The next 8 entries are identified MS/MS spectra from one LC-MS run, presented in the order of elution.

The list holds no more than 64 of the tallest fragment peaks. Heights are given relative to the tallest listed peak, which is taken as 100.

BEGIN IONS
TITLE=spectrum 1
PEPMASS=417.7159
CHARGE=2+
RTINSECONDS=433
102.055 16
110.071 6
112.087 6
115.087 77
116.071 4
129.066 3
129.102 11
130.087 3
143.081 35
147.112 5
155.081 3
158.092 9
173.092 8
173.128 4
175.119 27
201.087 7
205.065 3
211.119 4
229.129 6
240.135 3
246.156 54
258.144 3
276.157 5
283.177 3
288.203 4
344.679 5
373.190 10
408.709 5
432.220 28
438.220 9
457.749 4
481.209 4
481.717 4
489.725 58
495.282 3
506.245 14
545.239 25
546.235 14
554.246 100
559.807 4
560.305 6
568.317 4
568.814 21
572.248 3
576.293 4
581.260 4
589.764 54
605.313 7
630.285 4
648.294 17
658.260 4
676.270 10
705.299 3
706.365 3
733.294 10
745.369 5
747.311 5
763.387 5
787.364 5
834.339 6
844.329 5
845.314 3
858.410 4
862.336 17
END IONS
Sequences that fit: {"AGTVTEEK": "probable, 90%"}
Bonds covered: 6 of 7; From protein: DNA topoisomerase (Amuc_0898, B2UQJ6); Taxon: Akkermansia muciniphila; Precursor neutral mass: 833.417 Da
Interpreted peaks:
  102.06 immonium E
  506.25 y4+
  129.10 y1-H2O+
  373.19 y7-H2O++
  605.31 y5+
  763.39 y7+
  344.68 y6-H2O++
  147.11 y1+
  745.37 y7-H2O+
  276.16 y2+
  408.71 precursor-H2O++
  706.37 y6+
  129.07 b2+
  258.14 y2-H2O+
  130.09 y1-NH3+

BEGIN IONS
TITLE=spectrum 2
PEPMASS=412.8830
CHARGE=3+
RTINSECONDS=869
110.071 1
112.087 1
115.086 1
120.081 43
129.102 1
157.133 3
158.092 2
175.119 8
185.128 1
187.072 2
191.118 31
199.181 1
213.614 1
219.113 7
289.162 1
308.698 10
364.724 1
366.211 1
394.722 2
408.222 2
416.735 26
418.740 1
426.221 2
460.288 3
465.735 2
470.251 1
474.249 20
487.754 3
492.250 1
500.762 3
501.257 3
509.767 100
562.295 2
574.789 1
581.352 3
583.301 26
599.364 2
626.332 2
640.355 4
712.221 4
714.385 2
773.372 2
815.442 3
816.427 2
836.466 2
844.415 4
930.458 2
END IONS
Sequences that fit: {"AFADTDRTLAR": "confident, 99%"}
Bonds covered: 8 of 10; From protein: Biosynthetic arginine decarboxylase (speA, B2UM33); Taxon: Akkermansia muciniphila; Precursor neutral mass: 1235.627 Da
Interpreted peaks:
  509.77 y9++
  120.08 immonium F
  191.12 a2+
  416.74 y7++
  583.30 y10++
  474.25 y8++
  308.70 y5++
  175.12 y1+
  219.11 b2+
  157.13 int LA-CO
  500.76 y9-H2O++
  501.26 y9-NH3++
  460.29 y4+
  815.44 y7-NH3+
  714.39 y6-NH3+
  930.46 y8-NH3+
  158.09 y1-NH3+
  408.22 y7-NH3++
  599.36 y5-NH3+
  187.07 int AD
  465.74 y8-NH3++
  366.21 y6++
  112.09 immonium R-NH3
  185.13 int LA
  574.79 y10-NH3++

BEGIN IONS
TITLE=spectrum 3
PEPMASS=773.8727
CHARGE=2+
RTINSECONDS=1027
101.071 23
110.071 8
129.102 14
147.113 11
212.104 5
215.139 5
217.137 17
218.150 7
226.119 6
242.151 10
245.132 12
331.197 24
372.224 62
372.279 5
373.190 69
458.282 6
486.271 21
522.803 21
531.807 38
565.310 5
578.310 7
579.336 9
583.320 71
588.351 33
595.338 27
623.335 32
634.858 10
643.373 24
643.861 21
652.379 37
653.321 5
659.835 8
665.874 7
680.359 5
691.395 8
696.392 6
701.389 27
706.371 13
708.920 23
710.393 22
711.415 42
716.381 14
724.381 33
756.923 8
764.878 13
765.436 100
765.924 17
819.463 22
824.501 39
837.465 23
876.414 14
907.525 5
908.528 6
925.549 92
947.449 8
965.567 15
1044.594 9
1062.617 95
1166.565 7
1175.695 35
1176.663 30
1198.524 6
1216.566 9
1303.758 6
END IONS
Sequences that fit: {"ELNKDAPEGFDPSK": "probable, 90%"}
Bonds covered: 4 of 13; From protein: Outer membrane chaperone Skp (OmpH) (Amuc_0405, B2UND1); Taxon: Akkermansia muciniphila; Precursor neutral mass: 1545.731 Da
Interpreted peaks:
  331.20 y3+
  876.41 y8+
  129.10 y1-H2O+
  764.88 precursor-H2O++
  147.11 y1+
  1216.57 b11+
  947.45 y9+
  1198.52 b11-H2O+
  653.32 b6-H2O+
  215.14 a2+
Probably mixed in: MLQLHTIKPNPGAK (2+), giving y2+ 218.15, b2+ 245.13, y4+ 372.22, b3+ 373.19, y5+ 486.27, y6+ 583.32, b5+ 623.34, y7+ 711.42, b6+ 724.38, y8+ 824.50, b7+ 837.47, y9+ 925.55, b8+ 965.57, b9+ 1062.62, y11+ 1175.70, b10+ 1176.66, y12+ 1303.76

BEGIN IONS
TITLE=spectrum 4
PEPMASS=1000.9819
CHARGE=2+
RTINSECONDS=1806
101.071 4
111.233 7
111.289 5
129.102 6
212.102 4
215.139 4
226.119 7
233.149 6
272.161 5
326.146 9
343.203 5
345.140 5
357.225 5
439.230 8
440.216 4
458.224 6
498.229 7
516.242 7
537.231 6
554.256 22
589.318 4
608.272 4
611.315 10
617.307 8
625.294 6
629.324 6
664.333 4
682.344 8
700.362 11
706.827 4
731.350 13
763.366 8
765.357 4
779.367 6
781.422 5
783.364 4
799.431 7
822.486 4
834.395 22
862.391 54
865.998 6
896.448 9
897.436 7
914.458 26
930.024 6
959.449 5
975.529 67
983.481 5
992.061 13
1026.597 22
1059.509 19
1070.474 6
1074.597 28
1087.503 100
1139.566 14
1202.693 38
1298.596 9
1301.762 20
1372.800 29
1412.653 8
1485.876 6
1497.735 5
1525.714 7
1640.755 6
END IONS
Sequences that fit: {"SIRMENMPQPNNLDAGTI": "confident, 99%"}
Bonds covered: 11 of 17; From protein: 2-isopropylmalate synthase (leuA, B2ULC1); Taxon: Akkermansia muciniphila; Precursor neutral mass: 1999.949 Da
Interpreted peaks:
  1087.50 b9+
  862.39 b7+
  914.46 y9+
  834.40 a7+
  554.26 int PNNLD
  1059.51 a9+
  1139.57 y11+
  731.35 b6+
  896.45 y9-H2O+
  326.15 int PNN
  1298.60 b11+
  763.37 b13++
  439.23 int PNNL
  617.31 b5+
  1412.65 b12+
  226.12 int PQ
  897.44 y9-NH3+
  1525.71 b13+
  1640.76 b14+
  625.29 int PNNLDA
  233.15 y2+
  458.22 y5-H2O+
  1070.47 b9-NH3+
  272.16 y3-H2O+
  345.14 int DAGT
  1497.74 a13+
  959.45 b8+
  357.23 b3+
  101.07 immonium Q
  706.83 b12++
  212.10 int PN
  215.14 y2-H2O+
  589.32 y6+

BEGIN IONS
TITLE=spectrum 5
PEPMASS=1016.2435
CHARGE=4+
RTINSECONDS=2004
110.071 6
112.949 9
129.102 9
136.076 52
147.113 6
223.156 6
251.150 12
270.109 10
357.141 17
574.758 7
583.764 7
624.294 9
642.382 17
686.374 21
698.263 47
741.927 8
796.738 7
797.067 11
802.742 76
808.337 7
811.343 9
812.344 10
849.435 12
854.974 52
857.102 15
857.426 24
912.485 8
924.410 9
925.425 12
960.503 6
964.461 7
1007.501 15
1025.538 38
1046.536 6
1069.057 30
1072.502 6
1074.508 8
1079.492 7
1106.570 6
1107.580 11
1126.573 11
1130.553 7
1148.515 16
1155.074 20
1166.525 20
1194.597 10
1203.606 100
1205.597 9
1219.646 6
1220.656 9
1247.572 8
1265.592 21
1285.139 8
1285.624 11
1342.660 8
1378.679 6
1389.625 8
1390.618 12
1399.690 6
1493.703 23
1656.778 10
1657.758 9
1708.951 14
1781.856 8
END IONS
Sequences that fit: {"KLDETVYDDSVLDYPGDSPEDPEPLLIHRESYNLK": "confident, 99%"}
Bonds covered: 18 of 34; From protein: Ribosome hibernation promoting factor (Amuc_0999, B2UQU2); Taxon: Akkermansia muciniphila; Precursor neutral mass: 4060.945 Da
Interpreted peaks:
  1203.61 y21++
  802.74 y21+++
  854.97 y14++
  136.08 immonium Y
  1025.54 y17++
  1069.06 y18++
  1493.70 b13+
  686.37 b6+
  1265.59 b11+
  1155.07 y20++
  1166.53 b10+
  357.14 int PGDS
  1148.52 b10-H2O+
  857.10 y22+++
  1708.95 y14+
  251.15 int IH
  849.44 b7+
  1126.57 y19++
  1656.78 b14+
  1194.60 y21-H2O++
  270.11 int PGD
  129.10 y1-H2O+
  624.29 b11-H2O++
  1285.14 y22++
  1247.57 b11-H2O+
  1342.66 y23++
  741.93 y12++
  912.49 y15++
  583.76 b10++
  1079.49 b9+
  964.46 b8+
  574.76 b10-H2O++
  1378.68 b12+
  110.07 immonium H
  223.16 int IH-CO
  1046.54 y8+
  147.11 y1+

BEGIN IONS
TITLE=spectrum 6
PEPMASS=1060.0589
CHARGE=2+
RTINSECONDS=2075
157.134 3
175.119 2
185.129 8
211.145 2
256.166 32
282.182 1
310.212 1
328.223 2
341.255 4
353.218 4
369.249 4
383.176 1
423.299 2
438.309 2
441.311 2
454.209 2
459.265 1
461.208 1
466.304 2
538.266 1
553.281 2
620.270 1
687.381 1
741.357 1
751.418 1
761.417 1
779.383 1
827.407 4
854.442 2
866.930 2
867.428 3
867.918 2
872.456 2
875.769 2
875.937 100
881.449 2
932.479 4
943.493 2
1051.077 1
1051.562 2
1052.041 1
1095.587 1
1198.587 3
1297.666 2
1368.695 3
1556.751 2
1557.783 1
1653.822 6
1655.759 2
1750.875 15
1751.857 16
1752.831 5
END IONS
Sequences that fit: {"ALALPPGMAVCTLSQKAYER": "confident, 99%"}
Bonds covered: 12 of 19; From protein: Alanine--glyoxylate transaminase (Amuc_0703, B2UQ05); Taxon: Akkermansia muciniphila; Precursor neutral mass: 2118.103 Da
Interpreted peaks:
  875.94 y16++
  256.17 b3+
  1750.88 y16+
  185.13 b2+
  1653.82 y15+
  827.41 y15++
  369.25 b4+
  341.26 a4+
  932.48 y17++
  1198.59 y10+
  157.13 a2+
  1368.70 y12+
  867.43 y16-NH3++
  466.30 b5+
  1051.56 precursor-NH3++
  1297.67 y11+
  553.28 int PPGMAV
  881.45 y7+
  175.12 y1+
  211.15 int LP
  454.21 int PPGMA
  1556.75 y14+
  438.31 a5+
  866.93 y16-H2O++
  751.42 b8+
  383.18 int PPGM
  538.27 y4+
  741.36 y13-H2O++
  1095.59 y9+
  282.18 int ALP

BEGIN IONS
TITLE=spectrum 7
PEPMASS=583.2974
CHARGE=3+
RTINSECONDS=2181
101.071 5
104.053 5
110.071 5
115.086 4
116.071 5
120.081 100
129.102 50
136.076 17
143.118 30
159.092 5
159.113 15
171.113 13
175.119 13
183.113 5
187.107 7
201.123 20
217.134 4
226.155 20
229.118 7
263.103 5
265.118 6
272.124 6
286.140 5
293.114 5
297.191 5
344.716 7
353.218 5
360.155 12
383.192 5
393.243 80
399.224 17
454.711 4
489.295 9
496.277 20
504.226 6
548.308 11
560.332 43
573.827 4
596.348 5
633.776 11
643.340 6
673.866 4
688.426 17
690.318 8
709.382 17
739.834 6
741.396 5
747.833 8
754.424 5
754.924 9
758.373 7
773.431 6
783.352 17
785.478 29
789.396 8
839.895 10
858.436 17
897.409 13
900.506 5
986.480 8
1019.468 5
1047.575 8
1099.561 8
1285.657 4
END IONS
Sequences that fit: {"AVYESVLNMMTYAKK": "probable, 90%"}
Bonds covered: 5 of 14; From protein: Xaa-Pro aminopeptidase (Amuc_1106, B2UR47); Taxon: Akkermansia muciniphila; Precursor neutral mass: 1746.870 Da
Interpreted peaks:
  129.10 y1-H2O+
  143.12 a2+
  858.44 b8-H2O+
  136.08 immonium Y
  171.11 b2+
  1099.56 y9+
  986.48 y8+
  789.40 y13++
  643.34 y11++
  741.40 y6+
  104.05 immonium M
  1285.66 y11+

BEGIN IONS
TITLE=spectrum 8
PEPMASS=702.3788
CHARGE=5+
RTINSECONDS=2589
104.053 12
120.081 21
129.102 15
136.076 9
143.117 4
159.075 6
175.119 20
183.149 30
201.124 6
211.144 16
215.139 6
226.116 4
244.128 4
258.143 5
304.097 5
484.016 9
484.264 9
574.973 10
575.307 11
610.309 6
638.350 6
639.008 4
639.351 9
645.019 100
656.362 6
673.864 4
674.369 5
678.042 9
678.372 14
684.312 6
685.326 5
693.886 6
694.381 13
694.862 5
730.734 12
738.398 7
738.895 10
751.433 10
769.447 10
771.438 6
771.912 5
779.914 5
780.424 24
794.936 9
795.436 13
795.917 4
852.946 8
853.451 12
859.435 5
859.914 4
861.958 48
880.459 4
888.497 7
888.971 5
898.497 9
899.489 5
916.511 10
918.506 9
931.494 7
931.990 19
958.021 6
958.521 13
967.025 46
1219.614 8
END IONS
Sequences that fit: {"EVDKLALFMDGVSAVPIYGGSSFRPQLDALRR": "probable, 90%"}
Bonds covered: 11 of 31; From protein: RNA helicase (Amuc_0452, B2UNH8); Taxon: Akkermansia muciniphila; Precursor neutral mass: 3506.858 Da
Interpreted peaks:
  645.02 y17+++
  861.96 y15++
  967.03 y17++
  183.15 int PI-CO
  780.42 y14++
  120.08 immonium F
  175.12 y1+
  211.14 int PI
  678.37 y18+++ isotope
  958.52 y17-H2O++ isotope
  853.45 y15-NH3++
  104.05 immonium M
  730.73 y20+++
  575.31 y15+++ isotope
  751.43 b7-H2O+
  769.45 b7+
  574.97 y15+++
  916.51 b8+
  678.04 y18+++
  136.08 immonium Y
  918.51 y16++
  898.50 b8-H2O+
  852.95 y15-H2O++
  1219.61 b11+
  656.36 b6+
  201.12 a2+
  610.31 b11++
  958.02 y17-H2O++
  638.35 b6-H2O+
  159.08 int SA
  304.10 int MDG
  771.91 y14-NH3++
  899.49 b8-NH3+
  258.14 int VSA
  244.13 int DK

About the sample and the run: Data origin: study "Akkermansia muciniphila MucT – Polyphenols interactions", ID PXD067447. The sample was taken from Akkermansia muciniphila ATCC BAA-835. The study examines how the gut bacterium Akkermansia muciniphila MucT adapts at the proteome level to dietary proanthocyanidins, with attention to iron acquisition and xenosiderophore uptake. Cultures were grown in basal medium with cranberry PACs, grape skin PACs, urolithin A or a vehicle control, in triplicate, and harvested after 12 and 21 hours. Recorded for this sample: strain: MucT (ATCC BAA-835); material: cells; medium: basal medium; treatment: vehicle control; time: 21 h. Proteolytic enzyme: trypsin. Fragmentation: HCD; instrument: Orbitrap Exploris 480.